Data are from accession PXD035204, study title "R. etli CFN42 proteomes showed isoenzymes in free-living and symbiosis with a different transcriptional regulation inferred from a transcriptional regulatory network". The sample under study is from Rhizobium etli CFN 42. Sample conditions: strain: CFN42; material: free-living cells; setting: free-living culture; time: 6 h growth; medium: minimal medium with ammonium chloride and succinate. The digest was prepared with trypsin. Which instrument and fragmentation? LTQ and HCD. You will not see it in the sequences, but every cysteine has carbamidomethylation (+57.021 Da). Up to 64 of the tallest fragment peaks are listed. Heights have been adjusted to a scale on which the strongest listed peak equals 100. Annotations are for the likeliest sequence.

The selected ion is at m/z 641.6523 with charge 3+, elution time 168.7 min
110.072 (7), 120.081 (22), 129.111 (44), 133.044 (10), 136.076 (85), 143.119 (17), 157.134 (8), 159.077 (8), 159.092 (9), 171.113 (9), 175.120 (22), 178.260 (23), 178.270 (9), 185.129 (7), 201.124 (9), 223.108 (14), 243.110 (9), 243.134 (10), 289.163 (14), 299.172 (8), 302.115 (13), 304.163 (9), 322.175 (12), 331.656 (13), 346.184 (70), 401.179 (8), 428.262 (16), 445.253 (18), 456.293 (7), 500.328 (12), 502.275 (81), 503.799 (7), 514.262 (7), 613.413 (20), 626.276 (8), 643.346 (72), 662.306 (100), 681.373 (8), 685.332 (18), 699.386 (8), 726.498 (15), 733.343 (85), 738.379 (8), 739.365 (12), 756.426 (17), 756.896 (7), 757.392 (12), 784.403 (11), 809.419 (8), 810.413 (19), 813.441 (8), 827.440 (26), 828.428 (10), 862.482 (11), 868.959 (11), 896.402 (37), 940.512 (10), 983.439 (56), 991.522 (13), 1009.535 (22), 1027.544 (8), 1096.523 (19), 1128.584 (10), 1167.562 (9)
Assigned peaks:
m/z 175.120: y1 +R
m/z 289.163: y3 +GG
m/z 346.184: y4 +G
m/z 445.253: y5 +V
m/z 502.275: y6 +G
m/z 662.306: y7 +C
m/z 331.656: y7^2
m/z 733.343: y8 +A
m/z 896.402: y9 +Y
m/z 983.439: y10 +S
m/z 1096.523: y11 +L
m/z 1167.562: y12 +A
m/z 159.077: b2 +AS
m/z 401.179: b5 +GNA
m/z 514.262: b6 +L
m/z 940.512: b10
m/z 1027.544: b11 +S
m/z 626.276: b7-NH3
m/z 738.379: b8-H2O
m/z 739.365: b8-NH3
m/z 809.419: b9-H2O
m/z 1009.535: b11-H2O
m/z 157.134: internal-AL-CO
m/z 185.129: internal-AL
m/z 201.124: internal-LS
m/z 243.110: internal-GNA
m/z 243.134: internal-LE
m/z 299.172: internal-NAL
m/z 133.044: Imm-C(cam)
m/z 136.076: Imm-Y
Interpretation: ASGNALELALSYACGVGGGR
Probability: 99%
Modified residues: only the fixed ones
Elemental formula: C80H131N25O28S
Theoretical neutral mass: 1921.9316 Da
Precursor mass error: +1.8 ppm
Cleavage: one end was not made by the enzyme
Residues whose order the peaks leave open: A1-S2, G3-A5, E7-L8